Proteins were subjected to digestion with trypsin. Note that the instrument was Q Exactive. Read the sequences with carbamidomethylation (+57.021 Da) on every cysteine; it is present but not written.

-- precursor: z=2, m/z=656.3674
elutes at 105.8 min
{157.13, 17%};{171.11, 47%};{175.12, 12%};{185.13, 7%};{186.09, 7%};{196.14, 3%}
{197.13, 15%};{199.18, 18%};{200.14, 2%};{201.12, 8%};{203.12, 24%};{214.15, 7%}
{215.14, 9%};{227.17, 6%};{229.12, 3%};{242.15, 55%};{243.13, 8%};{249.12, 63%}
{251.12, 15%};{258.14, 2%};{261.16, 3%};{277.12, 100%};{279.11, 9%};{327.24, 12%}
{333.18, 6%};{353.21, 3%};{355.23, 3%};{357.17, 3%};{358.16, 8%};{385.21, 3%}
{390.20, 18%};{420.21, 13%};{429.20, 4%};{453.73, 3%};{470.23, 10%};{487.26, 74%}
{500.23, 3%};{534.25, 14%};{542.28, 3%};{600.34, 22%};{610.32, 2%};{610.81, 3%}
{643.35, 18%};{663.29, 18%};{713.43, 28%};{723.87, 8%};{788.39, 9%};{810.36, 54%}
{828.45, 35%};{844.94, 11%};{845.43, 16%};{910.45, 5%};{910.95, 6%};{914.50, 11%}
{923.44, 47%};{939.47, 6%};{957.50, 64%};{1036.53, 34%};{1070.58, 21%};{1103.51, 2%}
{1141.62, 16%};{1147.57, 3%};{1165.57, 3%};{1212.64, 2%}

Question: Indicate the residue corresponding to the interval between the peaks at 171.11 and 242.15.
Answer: Between the peaks lies a gap of 71.04, matching alanine (A), for which the residue mass is 71.04.

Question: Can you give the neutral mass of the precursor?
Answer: From (m/z − 1.00728) × 2 we get 1310.720 Da.

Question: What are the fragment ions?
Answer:
y4	487.26
y8	957.50
b3	242.15
b2	171.11
y7	828.45
y6	713.43
y5	600.34
y9	1070.58
y10	1141.62
y1	175.12
a4	327.24
y4-NH3	470.23
IED internal	358.16
a3	214.15
AIED internal	429.20
b4	355.23
AAIE internal	385.21
y11	1212.64

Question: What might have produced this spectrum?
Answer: VAAIEDLLPNTR
Assignment confidence: very strong